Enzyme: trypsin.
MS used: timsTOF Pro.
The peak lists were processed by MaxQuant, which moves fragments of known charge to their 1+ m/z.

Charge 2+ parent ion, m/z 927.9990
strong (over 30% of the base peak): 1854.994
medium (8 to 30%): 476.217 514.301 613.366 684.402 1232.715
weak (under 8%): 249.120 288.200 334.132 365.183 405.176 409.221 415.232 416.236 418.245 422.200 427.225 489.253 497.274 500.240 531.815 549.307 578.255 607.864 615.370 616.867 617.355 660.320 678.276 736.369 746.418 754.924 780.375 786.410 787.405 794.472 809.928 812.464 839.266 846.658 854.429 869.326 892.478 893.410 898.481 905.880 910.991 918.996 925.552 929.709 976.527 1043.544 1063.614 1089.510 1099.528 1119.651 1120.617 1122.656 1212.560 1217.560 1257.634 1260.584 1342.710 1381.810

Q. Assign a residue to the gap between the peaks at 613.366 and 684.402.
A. Peak-to-peak difference 71.036; matches alanine (A), residue mass 71.037.

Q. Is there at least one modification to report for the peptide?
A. The answer is no.

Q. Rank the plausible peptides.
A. AFEQFLGHLQAVPELR (99%)

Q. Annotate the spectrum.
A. 1854.994 precursor, 514.301 y4, 613.366 y5, 684.402 y6, 476.217 b4, 1232.715 y11, 809.928 y14-H2O 2+, 918.996 precursor-H2O 2+, 812.464 y7, 736.369 b6, 925.552 y8, 616.867 y11 2+, 531.815 y9 2+, 405.176 internal FEQ, 1043.544 b9, 497.274 y4-NH3, 288.200 y2, 892.478 y15 2+, 607.864 y11-H2O 2+

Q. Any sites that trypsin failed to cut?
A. Missed cleavages: none.

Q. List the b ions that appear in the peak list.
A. b4, b6 and b9.

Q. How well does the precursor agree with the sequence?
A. Calculated m/z: 927.9967; error: +2.5 ppm.

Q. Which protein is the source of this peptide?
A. Sorting nexin-21 (SNX21, Q969T3), residues 215 to 230.